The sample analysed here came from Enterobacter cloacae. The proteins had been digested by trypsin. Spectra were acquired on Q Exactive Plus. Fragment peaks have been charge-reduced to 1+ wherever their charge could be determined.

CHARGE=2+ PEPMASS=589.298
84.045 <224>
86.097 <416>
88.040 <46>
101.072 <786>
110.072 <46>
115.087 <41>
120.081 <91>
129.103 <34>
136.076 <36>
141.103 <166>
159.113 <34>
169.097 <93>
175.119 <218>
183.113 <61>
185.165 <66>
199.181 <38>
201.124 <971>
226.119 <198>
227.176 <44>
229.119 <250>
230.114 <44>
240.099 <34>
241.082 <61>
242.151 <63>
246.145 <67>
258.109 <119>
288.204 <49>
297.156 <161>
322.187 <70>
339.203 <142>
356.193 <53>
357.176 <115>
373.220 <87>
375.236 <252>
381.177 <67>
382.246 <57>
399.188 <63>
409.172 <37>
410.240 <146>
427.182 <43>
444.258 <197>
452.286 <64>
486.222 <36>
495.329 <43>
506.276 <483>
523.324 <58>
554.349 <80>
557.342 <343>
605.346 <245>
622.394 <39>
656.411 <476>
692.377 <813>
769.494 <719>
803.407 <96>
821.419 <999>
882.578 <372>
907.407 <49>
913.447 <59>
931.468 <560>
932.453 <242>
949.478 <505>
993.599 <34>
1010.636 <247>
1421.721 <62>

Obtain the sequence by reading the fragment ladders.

Since the precursor at m/z 589.298 has charge 2+, its neutral mass is 1176.581 Da.

y ions in order from the C-terminus, measured from water plus a proton (19.018):
y1 175.119: +156.101 = R
y2 288.204: +113.085 = L/I
y3 375.236: +87.032 = S
y4 506.276: +131.040 = M
y5 605.346: +99.070 = V
y6 692.377: +87.031 = S
y7 821.419: +129.042 = E
y8 949.478: +128.059 = Q
Remaining mass between the last y ion and MH+: 228.11 = a gap, perhaps D + L/I, or E + V, or M + P

We read the b series from the N-terminus, starting from a proton (1.007):
b2 229.119: +228.112 = a gap, perhaps D + L/I, or E + V, or M + P
b3 357.176: +128.057 = Q
b4 486.222: +129.046 = E

Reading, N- to C-terminus: [228.112]QESVMSLR (unresolved stretches are given as masses). Each L may be isoleucine.

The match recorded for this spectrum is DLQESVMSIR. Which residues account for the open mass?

The gap of 228.112 is DL, calculated 228.111.
Its calculated mass is 1176.581 Da, and the precursor gives 1176.581.

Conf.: firm
What each peak is:
84.045  immonium E-H2O
86.097  immonium L/I
88.040  a1
101.072  immonium Q
175.119  y1
201.124  a2
229.119  b2
230.114  QE-CO internal
240.099  QE-H2O internal
242.151  LQ internal
258.109  QE internal
288.204  y2
357.176  b3
375.236  y3
486.222  b4
506.276  y4
605.346  y5
692.377  y6
803.407  y7-H2O
821.419  y7
931.468  y8-H2O
932.453  y8-NH3
949.478  y8